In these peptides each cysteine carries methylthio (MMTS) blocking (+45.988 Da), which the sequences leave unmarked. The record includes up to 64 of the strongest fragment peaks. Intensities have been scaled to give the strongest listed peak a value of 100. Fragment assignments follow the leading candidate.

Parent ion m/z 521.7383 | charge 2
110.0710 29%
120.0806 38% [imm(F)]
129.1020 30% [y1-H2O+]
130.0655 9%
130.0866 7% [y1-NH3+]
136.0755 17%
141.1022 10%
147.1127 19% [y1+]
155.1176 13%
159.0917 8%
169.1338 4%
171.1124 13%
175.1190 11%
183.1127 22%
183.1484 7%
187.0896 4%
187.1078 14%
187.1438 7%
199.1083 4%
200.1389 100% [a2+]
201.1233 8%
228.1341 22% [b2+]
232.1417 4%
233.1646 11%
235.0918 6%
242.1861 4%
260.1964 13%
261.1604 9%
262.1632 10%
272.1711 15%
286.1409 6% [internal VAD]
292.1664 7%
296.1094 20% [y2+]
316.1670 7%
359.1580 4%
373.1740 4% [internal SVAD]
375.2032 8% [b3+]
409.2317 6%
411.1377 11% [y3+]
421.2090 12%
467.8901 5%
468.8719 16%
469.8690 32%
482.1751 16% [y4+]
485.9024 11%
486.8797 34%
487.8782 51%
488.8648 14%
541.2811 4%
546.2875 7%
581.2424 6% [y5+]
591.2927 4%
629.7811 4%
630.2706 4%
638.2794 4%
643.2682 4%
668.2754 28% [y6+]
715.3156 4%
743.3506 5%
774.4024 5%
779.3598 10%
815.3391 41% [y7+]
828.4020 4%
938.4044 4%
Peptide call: NLFSVADCK
Reliability: firm, 99%
Other contenders: none in contention
Modifications: only the fixed ones
Calculated monoisotopic mass: 1041.4623 Da
Bonds covered: 7 of 8
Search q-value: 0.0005
Residues the ladder does not order: N1-L2

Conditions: Enzyme used for proteolysis: trypsin. The peptide ions were fragmented by HCD; the mass spectrometer was Orbitrap Exploris 480.